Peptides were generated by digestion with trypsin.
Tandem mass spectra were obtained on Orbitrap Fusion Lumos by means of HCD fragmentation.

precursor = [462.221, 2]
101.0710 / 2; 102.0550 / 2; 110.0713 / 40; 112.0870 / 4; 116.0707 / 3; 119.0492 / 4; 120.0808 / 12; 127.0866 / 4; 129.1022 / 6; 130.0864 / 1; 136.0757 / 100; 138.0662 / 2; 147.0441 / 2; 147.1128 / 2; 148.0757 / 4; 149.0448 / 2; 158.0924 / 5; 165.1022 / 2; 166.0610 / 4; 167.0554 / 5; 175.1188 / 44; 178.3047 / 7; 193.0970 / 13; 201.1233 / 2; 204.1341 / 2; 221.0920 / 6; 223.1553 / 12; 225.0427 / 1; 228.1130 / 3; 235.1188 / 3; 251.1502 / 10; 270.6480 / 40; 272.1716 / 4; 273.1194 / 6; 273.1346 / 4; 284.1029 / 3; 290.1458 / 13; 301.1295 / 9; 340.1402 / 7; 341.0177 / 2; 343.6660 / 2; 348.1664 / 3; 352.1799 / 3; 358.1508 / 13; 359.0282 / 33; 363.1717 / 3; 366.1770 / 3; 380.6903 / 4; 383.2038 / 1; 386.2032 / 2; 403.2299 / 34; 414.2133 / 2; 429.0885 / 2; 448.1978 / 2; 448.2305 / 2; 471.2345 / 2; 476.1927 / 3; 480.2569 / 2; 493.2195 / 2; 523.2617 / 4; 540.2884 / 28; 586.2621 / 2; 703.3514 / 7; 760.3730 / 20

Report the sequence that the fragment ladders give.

Charge 2+ and m/z 462.221 put the neutral mass of the precursor at 922.427 Da.

y series (read from the C-terminus; start 19.018, water plus a proton):
y1 175.1188: +156.1010 = R
y2 290.1458: +115.0270 = D
y3 403.2299: +113.0841 = L/I
y4 540.2884: +137.0585 = H
y5 703.3514: +163.0630 = Y
y6 760.3730: +57.0216 = G
Going from the last y ion to the whole peptide (MH+): 163.06 = Y

For the matched peptide, YGYHIDR, the calculated mass is 922.430 Da. These steps cannot tell L from I.

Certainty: secure
Fragment annotation: 136.0757 is immonium Y; 175.1188 is y1; 110.0713 is immonium H; 270.6480 is y4(2+); 403.2299 is y3; 540.2884 is y4; 760.3730 is y6; 290.1458 is y2; 358.1508 is internal GYH; 193.0970 is a2; 223.1553 is internal HI-28; 251.1502 is internal HI; 301.1295 is internal YH; 703.3514 is y5; 273.1194 is y2-17; 221.0920 is b2; 158.0924 is y1-17; 523.2617 is y4-17; 380.6903 is y6(2+); 273.1346 is internal YH-28; 112.0870 is immonium R-17; 366.1770 is internal HID; 352.1799 is y5(2+); 386.2032 is y3-17; 414.2133 is internal YHI; 471.2345 is internal GYHI; 343.6660 is y5-17(2+)